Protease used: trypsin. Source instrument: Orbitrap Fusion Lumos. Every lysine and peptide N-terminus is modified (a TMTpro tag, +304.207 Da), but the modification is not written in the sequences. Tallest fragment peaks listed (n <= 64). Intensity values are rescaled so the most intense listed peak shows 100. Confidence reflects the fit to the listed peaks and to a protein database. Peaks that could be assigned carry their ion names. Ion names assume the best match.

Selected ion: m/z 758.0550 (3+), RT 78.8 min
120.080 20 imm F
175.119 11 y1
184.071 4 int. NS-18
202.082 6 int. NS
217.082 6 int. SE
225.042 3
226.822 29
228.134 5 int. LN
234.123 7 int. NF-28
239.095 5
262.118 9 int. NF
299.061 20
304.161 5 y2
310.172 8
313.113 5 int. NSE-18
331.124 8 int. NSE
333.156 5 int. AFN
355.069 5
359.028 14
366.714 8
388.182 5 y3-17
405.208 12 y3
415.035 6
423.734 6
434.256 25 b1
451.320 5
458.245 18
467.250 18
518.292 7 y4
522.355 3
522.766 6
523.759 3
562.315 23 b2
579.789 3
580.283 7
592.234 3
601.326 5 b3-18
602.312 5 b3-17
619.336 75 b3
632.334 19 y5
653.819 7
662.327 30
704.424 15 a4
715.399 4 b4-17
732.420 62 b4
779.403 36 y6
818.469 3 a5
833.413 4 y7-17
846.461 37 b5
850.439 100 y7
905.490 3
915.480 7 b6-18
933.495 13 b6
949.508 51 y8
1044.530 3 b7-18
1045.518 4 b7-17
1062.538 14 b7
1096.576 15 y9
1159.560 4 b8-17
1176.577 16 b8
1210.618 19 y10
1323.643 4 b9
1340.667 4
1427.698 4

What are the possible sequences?
EQGLNSENFVAFNLTER
Confidence: 0.99